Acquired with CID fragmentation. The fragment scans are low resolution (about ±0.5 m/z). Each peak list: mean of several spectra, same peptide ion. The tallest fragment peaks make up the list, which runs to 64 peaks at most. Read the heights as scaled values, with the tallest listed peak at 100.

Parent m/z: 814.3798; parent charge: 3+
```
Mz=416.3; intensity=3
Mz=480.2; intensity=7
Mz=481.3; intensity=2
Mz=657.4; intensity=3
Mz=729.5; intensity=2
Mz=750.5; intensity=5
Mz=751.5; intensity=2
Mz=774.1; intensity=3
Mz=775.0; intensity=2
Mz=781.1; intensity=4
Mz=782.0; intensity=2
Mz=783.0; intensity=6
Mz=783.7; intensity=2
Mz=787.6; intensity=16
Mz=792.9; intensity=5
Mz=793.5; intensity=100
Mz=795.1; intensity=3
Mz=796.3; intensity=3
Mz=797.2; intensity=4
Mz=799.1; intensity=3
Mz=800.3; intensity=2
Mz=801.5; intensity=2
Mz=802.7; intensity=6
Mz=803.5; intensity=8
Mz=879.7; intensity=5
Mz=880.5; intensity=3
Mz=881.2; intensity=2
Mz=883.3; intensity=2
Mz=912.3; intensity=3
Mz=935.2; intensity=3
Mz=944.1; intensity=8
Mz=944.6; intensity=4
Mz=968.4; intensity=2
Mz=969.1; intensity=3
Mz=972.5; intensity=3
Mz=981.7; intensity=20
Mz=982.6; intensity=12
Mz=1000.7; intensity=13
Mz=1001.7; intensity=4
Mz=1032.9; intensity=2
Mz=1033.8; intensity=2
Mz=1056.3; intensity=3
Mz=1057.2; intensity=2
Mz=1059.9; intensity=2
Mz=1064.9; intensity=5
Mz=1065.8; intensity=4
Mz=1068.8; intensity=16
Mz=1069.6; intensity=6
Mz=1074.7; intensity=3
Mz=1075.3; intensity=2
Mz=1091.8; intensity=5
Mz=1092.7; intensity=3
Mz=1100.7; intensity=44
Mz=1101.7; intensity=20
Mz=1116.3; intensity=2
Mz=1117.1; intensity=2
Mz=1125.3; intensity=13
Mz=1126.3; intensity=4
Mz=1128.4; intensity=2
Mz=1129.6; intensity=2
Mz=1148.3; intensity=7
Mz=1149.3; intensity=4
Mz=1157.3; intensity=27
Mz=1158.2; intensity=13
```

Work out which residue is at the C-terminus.
K (lysine).

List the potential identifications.
KIAELEEERSQGSTSNSDWM[+15.9949]K
Match confidence: 99%

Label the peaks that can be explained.
y3 at 480.2 | y3 isotope at 481.3 | b11 2+ at 657.4 | b13 2+ at 729.5 | y13 2+ at 750.5 | y6 at 796.3 | y16 2+ at 944.1 | b18 2+ at 981.7 | y17 2+ at 1000.7 | b19 2+ at 1074.7 | y19 2+ at 1100.7 | y10 at 1128.4 | y10 isotope at 1129.6 | y20 2+ at 1157.3